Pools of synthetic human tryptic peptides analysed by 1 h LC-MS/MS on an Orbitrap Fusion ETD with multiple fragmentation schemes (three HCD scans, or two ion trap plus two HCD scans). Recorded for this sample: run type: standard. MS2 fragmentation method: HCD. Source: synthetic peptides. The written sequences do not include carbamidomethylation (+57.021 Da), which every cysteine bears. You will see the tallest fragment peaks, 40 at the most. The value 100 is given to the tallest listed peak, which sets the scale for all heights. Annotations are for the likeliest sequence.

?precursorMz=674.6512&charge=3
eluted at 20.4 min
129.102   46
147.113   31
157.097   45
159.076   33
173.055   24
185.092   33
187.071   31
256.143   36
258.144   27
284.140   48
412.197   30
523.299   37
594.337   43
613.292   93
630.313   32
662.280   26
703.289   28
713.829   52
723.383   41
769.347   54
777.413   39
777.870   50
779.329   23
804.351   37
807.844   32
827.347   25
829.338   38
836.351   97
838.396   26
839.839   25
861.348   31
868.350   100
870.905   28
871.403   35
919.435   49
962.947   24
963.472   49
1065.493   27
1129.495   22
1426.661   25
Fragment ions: 129.102 [y1-H2O] | 147.113 [y1] | 157.097 [a2] | 185.092 [b2] | 258.144 [y2-NH3] | 412.197 [internal-PWQ] | 613.292 [y17^3] | 713.829 [y14^2] | 769.347 [y15-NH3^2] | 777.413 [y7] | 777.870 [y15^2] | 870.905 [y16^2] | 871.403 [b8] | 919.435 [y17^2] | 962.947 [y18^2] | 963.472 [y9] | 1426.661 [y14]
Candidate peptides:
1) PSPWQSSTSTGESSKEAQK - secure, 99%
Mass error: -1.0 ppm
Bond coverage: 9 of 18
Measured neutral mass: 2020.932 Da
Residues whose order the peaks leave open: S6-T8, S9-T10, G11-E12, S13-Q18